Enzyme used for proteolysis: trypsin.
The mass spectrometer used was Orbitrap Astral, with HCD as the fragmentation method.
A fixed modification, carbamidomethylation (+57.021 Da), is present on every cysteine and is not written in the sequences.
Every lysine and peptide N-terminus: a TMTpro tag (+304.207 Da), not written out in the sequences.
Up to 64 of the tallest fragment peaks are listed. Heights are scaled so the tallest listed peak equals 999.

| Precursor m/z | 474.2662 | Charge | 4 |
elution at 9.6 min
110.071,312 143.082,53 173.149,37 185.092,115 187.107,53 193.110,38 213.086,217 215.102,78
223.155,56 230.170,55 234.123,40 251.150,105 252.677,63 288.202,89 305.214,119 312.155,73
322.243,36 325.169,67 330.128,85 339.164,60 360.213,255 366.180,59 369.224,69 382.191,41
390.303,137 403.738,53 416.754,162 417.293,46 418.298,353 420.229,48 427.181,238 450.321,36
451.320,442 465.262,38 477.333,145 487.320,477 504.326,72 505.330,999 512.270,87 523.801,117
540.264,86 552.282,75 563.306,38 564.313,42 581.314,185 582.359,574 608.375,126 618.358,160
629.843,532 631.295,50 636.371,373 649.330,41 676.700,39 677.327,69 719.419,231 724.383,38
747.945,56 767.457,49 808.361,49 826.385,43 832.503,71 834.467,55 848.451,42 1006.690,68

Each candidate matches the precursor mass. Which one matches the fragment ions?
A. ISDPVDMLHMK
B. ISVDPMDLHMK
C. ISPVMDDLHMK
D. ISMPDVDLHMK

Which one? D, ISMPDVDLHMK.

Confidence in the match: almost certain
Fragment ions: 451.320 y1, 582.359 y2, 719.419 y3, 360.213 y3²⁺, 832.503 y4, 416.754 y4²⁺, 523.801 y6²⁺, 581.314 y7²⁺, 629.843 y8²⁺, 420.229 y8³⁺, 418.298 b1, 505.330 b2, 636.371 b3, 848.451 b5, 465.262 y5-H2O²⁺, 487.320 b2-H2O, 618.358 b3-H2O, 390.303 a1, 477.333 a2, 608.375 a3, 185.092 internal PD-CO, 187.107 internal DV-CO, 213.086 internal PD, 215.102 internal DV, 223.155 internal LH-CO, 251.150 internal LH, 312.155 internal PDV, 330.128 internal DVD, 366.180 internal DLH, 382.191 internal LHM, 427.181 internal PDVD, 540.264 internal PDVDL, 677.327 internal PDVDLH, 110.071 immonium H, 305.214 intact tag